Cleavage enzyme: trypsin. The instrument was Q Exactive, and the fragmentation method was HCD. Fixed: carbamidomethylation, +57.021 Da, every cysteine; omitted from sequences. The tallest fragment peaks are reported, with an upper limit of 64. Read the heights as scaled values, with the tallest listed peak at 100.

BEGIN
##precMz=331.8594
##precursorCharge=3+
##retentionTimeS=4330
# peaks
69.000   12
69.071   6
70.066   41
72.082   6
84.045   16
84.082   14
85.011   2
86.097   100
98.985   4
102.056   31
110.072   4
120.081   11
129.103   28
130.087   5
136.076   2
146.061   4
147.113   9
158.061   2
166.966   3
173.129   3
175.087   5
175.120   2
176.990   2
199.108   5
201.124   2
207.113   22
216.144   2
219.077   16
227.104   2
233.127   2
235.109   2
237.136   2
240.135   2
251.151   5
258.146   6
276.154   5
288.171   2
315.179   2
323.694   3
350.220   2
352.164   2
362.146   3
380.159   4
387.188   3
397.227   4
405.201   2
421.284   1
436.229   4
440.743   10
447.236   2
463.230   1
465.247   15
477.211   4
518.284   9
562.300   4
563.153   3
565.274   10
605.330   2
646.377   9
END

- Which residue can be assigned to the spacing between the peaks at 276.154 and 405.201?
  They sit 129.047 apart, and that matches glutamate (E) (residue mass 129.043).

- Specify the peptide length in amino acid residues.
  Its length is 8 residues.

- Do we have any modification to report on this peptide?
  No reportable modification.

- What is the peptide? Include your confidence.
  ISFKLEEK - 99%

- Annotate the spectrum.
  147.113 y1 +K, 276.154 y2 +E, 405.201 y3 +E, 518.284 y4 +L, 646.377 y5 +K, 323.694 y5^2+, 397.227 y6^2+ +F, 440.743 y7^2+ +S, 201.124 b2 +IS, 129.103 y1-H2O, 130.087 y1-NH3, 258.146 y2-H2O, 387.188 y3-H2O, 315.179 y5-NH3^2+, 173.129 a2, 84.045 E-H2O immonium, 84.082 K-NH3 immonium, 86.097 L/I immonium, 102.056 E immonium, 120.081 F immonium

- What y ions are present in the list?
  y1, y2, y3, y4, y5, y6 and y7.

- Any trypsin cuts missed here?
  Missed cleavages: 1; C-terminal to K4.

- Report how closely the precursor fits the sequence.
  The deviation from the calculated m/z of 331.8587 is +2.1 ppm.